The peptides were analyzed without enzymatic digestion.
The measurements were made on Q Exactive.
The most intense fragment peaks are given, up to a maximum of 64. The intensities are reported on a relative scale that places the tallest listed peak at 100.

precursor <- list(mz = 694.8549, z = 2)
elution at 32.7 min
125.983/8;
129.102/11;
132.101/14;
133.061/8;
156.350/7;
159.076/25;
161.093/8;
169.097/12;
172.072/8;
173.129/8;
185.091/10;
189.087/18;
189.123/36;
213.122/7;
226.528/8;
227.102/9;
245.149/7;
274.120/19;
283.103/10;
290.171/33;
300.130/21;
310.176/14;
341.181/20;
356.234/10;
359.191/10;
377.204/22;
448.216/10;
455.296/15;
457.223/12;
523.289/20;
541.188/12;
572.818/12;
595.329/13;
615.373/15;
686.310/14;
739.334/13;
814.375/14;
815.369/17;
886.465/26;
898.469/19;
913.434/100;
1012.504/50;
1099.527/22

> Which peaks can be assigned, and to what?
132.101 [y1 +L]; 189.123 [y2 +G]; 290.171 [y3 +T]; 377.204 [y4 +S]; 172.072 [b2 +NG]; 300.130 [b3 +Q]; 686.310 [b6 +EEK]; 814.375 [b8 +AG]; 913.434 [b9 +V]; 457.223 [b9++]; 1012.504 [b10 +V]; 1099.527 [b11 +S]; 359.191 [y4-H2O]; 283.103 [b3-NH3]; 541.188 [b5-NH3]; 739.334 [b7-H2O]; 448.216 [b9-H2O++]; 159.076 [internal TG]; 161.093 [internal ST-CO]; 189.087 [internal ST]

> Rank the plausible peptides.
NGQEEKAGVVSTGL [99%]